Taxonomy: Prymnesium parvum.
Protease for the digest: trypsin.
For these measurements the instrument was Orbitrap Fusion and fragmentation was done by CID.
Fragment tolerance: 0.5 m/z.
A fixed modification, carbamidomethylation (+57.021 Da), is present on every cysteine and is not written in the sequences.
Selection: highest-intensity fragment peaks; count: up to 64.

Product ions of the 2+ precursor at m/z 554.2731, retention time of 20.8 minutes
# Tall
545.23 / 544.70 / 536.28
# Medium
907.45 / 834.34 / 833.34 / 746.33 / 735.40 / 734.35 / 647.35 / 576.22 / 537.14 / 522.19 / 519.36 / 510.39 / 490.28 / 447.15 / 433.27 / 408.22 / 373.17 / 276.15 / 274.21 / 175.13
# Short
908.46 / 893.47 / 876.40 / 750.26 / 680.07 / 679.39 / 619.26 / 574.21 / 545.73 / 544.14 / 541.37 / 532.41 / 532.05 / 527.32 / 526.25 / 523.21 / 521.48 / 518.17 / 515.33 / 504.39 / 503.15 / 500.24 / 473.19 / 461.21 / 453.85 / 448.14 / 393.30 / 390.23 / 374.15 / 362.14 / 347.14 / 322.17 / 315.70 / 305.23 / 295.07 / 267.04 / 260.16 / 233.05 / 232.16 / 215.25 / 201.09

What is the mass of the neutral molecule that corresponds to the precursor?
M = (m/z − 1.00728) × 2 = 1106.532 Da.

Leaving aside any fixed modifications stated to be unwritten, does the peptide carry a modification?
Yes, the peptide bears oxidation on M3.

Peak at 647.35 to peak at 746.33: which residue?
The two peaks differ by 98.98; this matches valine (V), residue mass 99.07.

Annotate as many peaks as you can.
- y1, 175.13
- y2, 232.16
- y3, 347.14
- b3, 362.14
- a4, 433.27
- y8++, 447.15
- b4, 461.21
- b5, 532.41
- precursor-H2O++, 545.23
- y5, 576.22
- y6, 647.35
- y7, 746.33
- y8, 893.47

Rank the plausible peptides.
{"LTM[Oxidation]VAQTDGR": 0.99}

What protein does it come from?
Cyclic nucleotide-binding domain-containing protein (AB1Y20_019843, A0AB34JVM0), residues 900 to 909.

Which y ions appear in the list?
y1, y2, y3, y5, y6, y7 and y8.

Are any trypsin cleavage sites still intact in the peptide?
No site was missed.

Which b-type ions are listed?
b3, b4 and b5.